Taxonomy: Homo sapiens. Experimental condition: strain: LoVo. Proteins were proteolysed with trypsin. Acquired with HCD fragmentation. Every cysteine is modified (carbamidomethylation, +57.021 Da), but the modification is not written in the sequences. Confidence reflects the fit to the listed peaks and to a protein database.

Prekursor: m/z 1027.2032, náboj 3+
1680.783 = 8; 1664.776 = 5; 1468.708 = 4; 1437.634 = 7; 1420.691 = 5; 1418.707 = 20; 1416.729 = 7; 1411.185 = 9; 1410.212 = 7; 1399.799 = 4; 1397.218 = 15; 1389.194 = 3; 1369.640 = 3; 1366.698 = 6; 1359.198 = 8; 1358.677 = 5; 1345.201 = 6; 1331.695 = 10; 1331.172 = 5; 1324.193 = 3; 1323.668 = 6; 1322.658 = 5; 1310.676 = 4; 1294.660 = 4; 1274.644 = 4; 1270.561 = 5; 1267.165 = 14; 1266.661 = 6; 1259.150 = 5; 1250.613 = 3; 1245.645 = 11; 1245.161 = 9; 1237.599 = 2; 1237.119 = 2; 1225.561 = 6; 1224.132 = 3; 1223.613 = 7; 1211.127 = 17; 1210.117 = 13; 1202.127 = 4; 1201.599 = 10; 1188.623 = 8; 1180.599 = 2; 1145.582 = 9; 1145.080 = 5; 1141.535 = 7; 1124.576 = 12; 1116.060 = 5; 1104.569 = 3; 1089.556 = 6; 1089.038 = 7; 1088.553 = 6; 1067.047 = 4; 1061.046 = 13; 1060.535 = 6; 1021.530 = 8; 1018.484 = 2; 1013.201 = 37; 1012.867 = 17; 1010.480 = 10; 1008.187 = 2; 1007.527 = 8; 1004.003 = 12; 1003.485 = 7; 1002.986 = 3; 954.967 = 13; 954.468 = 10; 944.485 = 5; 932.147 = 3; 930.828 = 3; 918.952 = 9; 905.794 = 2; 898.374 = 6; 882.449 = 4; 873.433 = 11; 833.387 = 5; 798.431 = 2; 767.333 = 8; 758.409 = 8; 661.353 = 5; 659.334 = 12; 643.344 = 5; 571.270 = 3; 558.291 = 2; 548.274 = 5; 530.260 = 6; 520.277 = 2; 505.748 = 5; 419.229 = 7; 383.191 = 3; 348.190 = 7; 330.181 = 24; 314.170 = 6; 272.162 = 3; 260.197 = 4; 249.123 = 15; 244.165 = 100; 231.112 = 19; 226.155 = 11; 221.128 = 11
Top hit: FTVAELK[Carbamyl]QLVARPDVVEMHDVTAQDPK
Conf.: near certain
PTMs: carbamylation on K7; Molecular formula: C135H219N37O43S; Protein: Splicing factor 3B subunit 2 (SF3B2, Q13435); Protein's organism: Homo sapiens; Measured neutral mass: 3078.588 Da
Peak annotations:
ion	m/z
y2 +PK	244.165
y5 +AQD	558.291
y6 +T	659.334
y7 +V	758.409
y8 +D	873.433
y9 +H	1010.480
y9^2	505.748
y10 +M	1141.535
y10^2	571.270
y11 +E	1270.561
y12 +V	1369.640
y13 +V	1468.708
y15 +PD	1680.783
y16^2 +R	918.952
y17^2 +A	954.468
y18^2 +V	1004.003
y19^2 +L	1060.535
y20^2 +Q	1124.576
y21^2 +K[Carbamyl]	1210.117
y22^2 +L	1266.661
y23^2 +E	1331.172
y24^2 +A	1366.698
b2 +FT	249.123
b3 +V	348.190
b4 +A	419.229
b5 +E	548.274
b6 +L	661.353
b12	1399.799
b21^2	1211.127
b25^2	1418.707
y2-H2O	226.155
y20-NH3^2	1116.060
y21-NH3^2	1201.599
y23-NH3^2	1322.658
b2-H2O	231.112
b3-H2O	330.181
b5-H2O	530.260
b6-H2O	643.344
b21-H2O^2	1202.127
b25-NH3^2	1410.212
a2	221.128
a5	520.277
precursor-NH3^3	1021.530
internal-TVA	272.162
internal-AEL	314.170
y17^2 isotope	954.967
y19^2 isotope	1061.046
y22^2 isotope	1267.165